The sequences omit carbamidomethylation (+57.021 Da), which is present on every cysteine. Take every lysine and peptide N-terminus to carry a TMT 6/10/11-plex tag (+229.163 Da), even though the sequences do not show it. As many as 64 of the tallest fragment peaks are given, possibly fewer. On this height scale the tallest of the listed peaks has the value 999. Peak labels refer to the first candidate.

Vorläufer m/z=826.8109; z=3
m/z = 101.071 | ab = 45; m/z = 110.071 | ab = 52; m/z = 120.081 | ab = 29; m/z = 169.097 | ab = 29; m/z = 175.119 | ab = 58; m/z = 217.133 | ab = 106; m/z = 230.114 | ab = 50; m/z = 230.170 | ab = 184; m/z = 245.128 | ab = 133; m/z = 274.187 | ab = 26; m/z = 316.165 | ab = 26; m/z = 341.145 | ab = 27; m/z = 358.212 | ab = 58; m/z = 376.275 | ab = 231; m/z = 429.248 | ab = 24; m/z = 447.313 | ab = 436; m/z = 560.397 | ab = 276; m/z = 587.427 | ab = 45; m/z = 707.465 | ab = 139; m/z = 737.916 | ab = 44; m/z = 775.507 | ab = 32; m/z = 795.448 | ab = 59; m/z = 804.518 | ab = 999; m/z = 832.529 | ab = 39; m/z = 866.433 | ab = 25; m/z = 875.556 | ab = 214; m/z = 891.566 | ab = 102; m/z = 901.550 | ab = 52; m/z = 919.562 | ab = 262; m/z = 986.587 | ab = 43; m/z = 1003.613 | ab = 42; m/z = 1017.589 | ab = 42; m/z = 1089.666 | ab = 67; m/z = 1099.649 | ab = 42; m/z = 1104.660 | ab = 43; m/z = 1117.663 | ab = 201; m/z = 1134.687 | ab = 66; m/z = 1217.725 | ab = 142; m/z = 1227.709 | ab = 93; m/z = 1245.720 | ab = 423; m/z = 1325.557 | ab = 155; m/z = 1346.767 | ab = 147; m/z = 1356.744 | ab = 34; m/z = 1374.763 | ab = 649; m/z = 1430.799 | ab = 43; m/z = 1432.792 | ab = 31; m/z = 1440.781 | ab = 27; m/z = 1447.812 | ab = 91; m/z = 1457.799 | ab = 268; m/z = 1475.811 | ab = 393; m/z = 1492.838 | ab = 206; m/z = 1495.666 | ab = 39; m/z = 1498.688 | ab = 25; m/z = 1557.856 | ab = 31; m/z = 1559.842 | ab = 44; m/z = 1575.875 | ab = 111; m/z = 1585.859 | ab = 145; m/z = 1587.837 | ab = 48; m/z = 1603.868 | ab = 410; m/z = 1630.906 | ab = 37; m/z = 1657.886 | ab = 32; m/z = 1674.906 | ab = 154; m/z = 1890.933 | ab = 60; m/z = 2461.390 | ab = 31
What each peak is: 376.275 (y1) | 447.313 (y2) | 560.397 (y3) | 707.465 (y4) | 804.518 (y5) | 875.556 (y6) | 1003.613 (y7) | 1104.660 (y8) | 587.427 (b1) | 775.507 (b3) | 832.529 (b4) | 919.562 (b5) | 1117.663 (b7) | 1245.720 (b8) | 1374.763 (b9) | 1475.811 (b10) | 1603.868 (b11) | 1674.906 (b12) | 986.587 (y7-NH3) | 901.550 (b5-H2O) | 1099.649 (b7-H2O) | 1227.709 (b8-H2O) | 1356.744 (b9-H2O) | 1457.799 (b10-H2O) | 1585.859 (b11-H2O) | 1657.886 (b12-NH3) | 891.566 (a5) | 1089.666 (a7) | 1217.725 (a8) | 1346.767 (a9) | 1447.812 (a10) | 1575.875 (a11) | 169.097 (internal AP) | 217.133 (internal PF-CO) | 230.114 (internal TQ) | 245.128 (internal PF) | 316.165 (internal APF) | 358.212 (internal PFI) | 429.248 (internal APFI) | 101.071 (immonium Q) | 120.081 (immonium F) | 230.170 (whole tag)
Peptide candidates:
  KSTGSPTQETQAPFIAK	99%
Mods: only the fixed ones; Precursor mass error: +0.4 ppm; Protein match: Isoform 2 of Zinc finger protein 185 (ZNF185, O15231-2); Residues: 62-78; Organism: Homo sapiens; Stretches of unproven order: S2-T3, P6-T7

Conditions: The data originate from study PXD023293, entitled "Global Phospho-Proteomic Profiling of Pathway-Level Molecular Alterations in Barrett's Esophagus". The sample analysed here came from Homo sapiens. Sample details: material: esophageal biopsy; multiplexed: Barrett's esophagus, paired adjacent normal and non-Barrett's control biopsies. The proteins were cleaved with trypsin. Mass spectrometer: Q Exactive HF-X. Where isotope peaks gave a fragment's charge, it was converted to its singly charged m/z.